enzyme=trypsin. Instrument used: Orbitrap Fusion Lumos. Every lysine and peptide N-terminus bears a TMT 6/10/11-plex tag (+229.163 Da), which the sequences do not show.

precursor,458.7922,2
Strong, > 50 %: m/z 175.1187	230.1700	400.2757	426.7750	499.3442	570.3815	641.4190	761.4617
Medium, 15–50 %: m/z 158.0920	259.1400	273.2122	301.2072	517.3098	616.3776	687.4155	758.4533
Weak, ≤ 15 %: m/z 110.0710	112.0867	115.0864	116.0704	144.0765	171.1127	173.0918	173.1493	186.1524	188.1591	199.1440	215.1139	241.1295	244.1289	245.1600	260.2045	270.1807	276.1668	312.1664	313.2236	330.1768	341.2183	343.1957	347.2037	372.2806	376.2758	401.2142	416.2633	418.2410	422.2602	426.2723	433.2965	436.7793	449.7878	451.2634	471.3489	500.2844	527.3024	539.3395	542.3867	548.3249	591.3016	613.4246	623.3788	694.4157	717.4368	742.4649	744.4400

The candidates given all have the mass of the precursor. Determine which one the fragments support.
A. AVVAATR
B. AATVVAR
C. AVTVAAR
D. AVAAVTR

A; AVVAATR. Per candidate, the matched b and y ions number 12 for A, 4 for B, 7 for C and 8 for D.

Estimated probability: 0.99
Peak annotations:
112.0867 imm. R-NH3
158.0920 y1-NH3+
171.1127 int. VA
173.0918 int. AT
175.1187 y1+
199.1440 int. VV
230.1700 whole tag
244.1289 int. AAT
259.1400 y2-NH3+
270.1807 int. VVA
273.2122 a1+
276.1668 y2+
301.2072 b1+
330.1768 y3-NH3+
341.2183 int. VVAA
343.1957 int. VAAT
347.2037 y3+
372.2806 a2+
400.2757 b2+
401.2142 y4-NH3+
418.2410 y4+
449.7878 p-H2O++
471.3489 a3+
499.3442 b3+
500.2844 y5-NH3+
517.3098 y5+
542.3867 a4+
570.3815 b4+
613.4246 a5+
616.3776 y6+
641.4190 b5+
742.4649 b6+